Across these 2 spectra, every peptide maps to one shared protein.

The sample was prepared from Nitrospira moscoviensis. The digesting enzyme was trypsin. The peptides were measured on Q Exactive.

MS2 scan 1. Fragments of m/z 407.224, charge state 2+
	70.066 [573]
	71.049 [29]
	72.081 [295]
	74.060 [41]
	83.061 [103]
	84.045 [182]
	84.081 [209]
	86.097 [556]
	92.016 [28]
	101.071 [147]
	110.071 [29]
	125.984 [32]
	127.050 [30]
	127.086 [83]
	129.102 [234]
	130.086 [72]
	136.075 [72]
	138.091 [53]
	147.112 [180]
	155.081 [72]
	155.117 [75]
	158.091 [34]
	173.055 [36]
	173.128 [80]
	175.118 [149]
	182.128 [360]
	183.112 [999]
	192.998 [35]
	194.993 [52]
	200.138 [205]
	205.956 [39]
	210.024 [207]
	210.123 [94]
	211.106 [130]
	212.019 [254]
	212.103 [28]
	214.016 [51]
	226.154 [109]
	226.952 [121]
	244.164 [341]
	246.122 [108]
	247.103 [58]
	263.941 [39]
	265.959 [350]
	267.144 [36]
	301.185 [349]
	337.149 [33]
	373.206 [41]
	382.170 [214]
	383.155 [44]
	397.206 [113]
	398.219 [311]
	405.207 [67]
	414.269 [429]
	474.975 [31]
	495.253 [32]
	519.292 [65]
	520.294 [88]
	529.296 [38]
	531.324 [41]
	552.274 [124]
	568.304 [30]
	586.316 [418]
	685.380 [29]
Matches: {"QVGDLGPK": "confident"}
Ions assigned: 70.07 (immonium P); 72.08 (immonium V); 84.05 (immonium Q-NH3); 84.08 (immonium K-NH3); 86.10 (immonium L/I); 101.07 (a1); 127.09 (int. GP-CO); 129.10 (y1-H2O); 130.09 (y1-NH3); 147.11 (y1); 155.08 (int. GP); 173.06 (int. GD); 200.14 (a2); 210.12 (b2-H2O); 211.11 (b2-NH3); 226.15 (y2-H2O); 244.16 (y2); 267.14 (b3-H2O); 301.19 (y3); 382.17 (b4-H2O); 383.16 (b4-NH3); 398.22 (prec-H2O++); 414.27 (y4); 495.25 (b5-H2O); 529.30 (y5); 552.27 (b6-H2O); 568.30 (y6-H2O); 586.32 (y6); 685.38 (y7)

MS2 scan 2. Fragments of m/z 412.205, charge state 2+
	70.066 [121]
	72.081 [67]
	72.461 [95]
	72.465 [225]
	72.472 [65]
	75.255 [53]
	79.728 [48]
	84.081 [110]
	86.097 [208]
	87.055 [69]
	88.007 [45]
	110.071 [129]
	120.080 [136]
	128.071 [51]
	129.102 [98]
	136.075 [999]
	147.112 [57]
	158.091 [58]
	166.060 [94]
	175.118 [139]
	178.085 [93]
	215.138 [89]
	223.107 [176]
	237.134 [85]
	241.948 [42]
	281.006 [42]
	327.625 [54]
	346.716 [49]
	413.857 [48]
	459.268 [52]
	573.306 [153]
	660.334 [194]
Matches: {"YSNGNLR": "fairly confident"}
Ions assigned: 86.10 (immonium L/I); 87.06 (immonium N); 136.08 (immonium Y); 158.09 (y1-NH3); 175.12 (y1); 223.11 (a2); 459.27 (y4); 573.31 (y5); 660.33 (y6)

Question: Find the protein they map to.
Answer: Putative Sulfite reductase, contains SirA-like domain (NITMOv2_0334, A0A0K2G838).

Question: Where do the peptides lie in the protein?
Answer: YSNGNLR (377-383), QVGDLGPK (683-690).

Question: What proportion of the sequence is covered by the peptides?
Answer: Covered residues: 15/832 (2%).